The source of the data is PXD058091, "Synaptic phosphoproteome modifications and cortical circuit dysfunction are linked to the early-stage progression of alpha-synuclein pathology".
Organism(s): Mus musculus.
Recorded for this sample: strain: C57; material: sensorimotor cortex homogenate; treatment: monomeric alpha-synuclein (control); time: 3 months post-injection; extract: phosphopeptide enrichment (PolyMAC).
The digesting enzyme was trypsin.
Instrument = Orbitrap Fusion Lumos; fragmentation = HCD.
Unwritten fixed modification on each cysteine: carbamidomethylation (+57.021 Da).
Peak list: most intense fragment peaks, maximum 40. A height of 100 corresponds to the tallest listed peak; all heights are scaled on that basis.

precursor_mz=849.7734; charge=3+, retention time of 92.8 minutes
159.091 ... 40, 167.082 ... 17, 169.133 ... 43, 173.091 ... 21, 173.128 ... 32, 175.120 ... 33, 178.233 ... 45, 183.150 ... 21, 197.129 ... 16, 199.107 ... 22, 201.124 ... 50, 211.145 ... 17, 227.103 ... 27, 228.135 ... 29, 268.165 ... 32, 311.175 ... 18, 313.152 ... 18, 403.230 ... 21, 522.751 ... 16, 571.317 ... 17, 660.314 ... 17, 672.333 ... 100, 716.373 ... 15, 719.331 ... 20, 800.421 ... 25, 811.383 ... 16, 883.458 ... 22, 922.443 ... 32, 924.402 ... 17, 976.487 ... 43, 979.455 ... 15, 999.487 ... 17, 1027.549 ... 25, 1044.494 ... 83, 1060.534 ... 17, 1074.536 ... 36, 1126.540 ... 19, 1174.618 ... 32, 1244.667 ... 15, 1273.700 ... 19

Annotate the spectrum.
672.33 y(6), 976.49 y(16)++, 169.13 PV-CO internal, 159.09 imm. W, 1074.54 y(18)++, 175.12 y(1), 268.17 b(3)-H2O, 1174.62 y(10), 228.14 LN internal, 1027.55 y(9), 800.42 y(7), 883.46 y(15)++, 403.23 y(3), 173.09 b(2), 1273.70 y(11), 197.13 PV internal

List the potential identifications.
ATLNPVWN(+0.98)ETFVFNLKPGDVER
Confidence: fairly confident